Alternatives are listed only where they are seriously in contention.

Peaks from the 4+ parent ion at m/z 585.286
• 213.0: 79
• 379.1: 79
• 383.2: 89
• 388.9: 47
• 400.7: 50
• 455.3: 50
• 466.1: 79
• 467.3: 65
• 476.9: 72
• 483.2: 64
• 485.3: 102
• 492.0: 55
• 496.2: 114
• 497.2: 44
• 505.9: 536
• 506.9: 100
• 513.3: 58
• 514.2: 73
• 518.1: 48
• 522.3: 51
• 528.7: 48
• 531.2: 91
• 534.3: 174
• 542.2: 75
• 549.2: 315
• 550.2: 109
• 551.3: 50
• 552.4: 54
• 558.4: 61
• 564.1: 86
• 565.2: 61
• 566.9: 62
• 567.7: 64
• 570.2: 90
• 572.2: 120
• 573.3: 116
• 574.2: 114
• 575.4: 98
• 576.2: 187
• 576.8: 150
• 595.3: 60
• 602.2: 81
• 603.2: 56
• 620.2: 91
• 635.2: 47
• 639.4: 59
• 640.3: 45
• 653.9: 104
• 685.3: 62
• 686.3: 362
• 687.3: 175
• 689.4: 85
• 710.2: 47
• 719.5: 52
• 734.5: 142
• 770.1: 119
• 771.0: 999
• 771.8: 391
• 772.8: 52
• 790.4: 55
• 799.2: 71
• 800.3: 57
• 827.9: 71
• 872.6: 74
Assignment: HPLHEWTC(+57.02)LPDQNDVIHAR
Probability correct: 0.99
PTMs: carbamidomethylation on C8
Elemental formula: C102H152N32O30S
Monoisotopic mass: 2337.1073 Da
Bonds covered: 10 of 18
Measured neutral mass: 2337.115 Da
Annotation: 505.9 (b12 3+), 534.3 (y9 2+), 734.5 (y18 3+), 770.1 (y13 2+), 496.2 (y4), 485.3 (b4), 531.2 (b8 2+), 383.2 (y3), 595.3 (y5), 639.4 (y11 2+), 719.5 (y12 2+), 497.2 (y4 isotope)

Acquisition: Cleavage enzyme: trypsin. Fragmentation was carried out by CID. MS2 resolution: low (0.5 m/z tolerance).